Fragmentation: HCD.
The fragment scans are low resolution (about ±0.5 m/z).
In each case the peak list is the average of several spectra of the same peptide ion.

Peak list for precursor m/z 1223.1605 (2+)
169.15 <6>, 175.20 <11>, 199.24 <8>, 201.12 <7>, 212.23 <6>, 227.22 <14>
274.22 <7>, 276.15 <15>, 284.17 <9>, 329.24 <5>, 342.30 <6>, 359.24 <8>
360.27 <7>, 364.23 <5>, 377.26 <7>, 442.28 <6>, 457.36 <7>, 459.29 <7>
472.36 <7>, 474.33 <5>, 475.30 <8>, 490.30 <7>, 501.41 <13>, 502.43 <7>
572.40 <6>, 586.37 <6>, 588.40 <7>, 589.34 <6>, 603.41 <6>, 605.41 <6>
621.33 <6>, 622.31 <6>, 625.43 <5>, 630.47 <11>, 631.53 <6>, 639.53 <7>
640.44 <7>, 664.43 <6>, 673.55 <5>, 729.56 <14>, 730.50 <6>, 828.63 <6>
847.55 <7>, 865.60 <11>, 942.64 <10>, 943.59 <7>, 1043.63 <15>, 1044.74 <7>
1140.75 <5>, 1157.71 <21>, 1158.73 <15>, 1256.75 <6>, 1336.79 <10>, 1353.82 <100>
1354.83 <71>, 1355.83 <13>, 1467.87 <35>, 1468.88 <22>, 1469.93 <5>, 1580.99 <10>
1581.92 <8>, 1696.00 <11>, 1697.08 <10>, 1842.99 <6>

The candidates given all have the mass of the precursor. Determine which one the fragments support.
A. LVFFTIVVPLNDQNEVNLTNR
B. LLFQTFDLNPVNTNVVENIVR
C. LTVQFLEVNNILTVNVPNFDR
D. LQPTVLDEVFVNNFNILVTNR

The answer is B. Number of matched b and y ions: 3 for A, 19 for B, 5 for C and 3 for D.

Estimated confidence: 0.99
Assigned peaks: 175.20 is y1+; 274.22 is y2+; 501.41 is y4+; 630.47 is y5+; 729.56 is y6+; 828.63 is y7+; 942.64 is y8+; 1043.63 is y9+; 1157.71 is y10+; 1256.75 is y11+; 1353.82 is y12+; 1467.87 is y13+; 1580.99 is y14+; 1696.00 is y15+; 1842.99 is y16+; 227.22 is b2+; 502.43 is b4+; 603.41 is b5+; 865.60 is b7+; 1140.75 is y10-NH3+; 1336.79 is y12-NH3+; 586.37 is b5-NH3+; 847.55 is b7-H2O+; 199.24 is a2+; 474.33 is a4+; 730.50 is y6+ iso1; 943.59 is y8+ iso1; 1044.74 is y9+ iso1; 1158.73 is y10+ iso1; 1354.83 is y12+ iso1; 1468.88 is y13+ iso1; 1581.92 is y14+ iso1; 1697.08 is y15+ iso1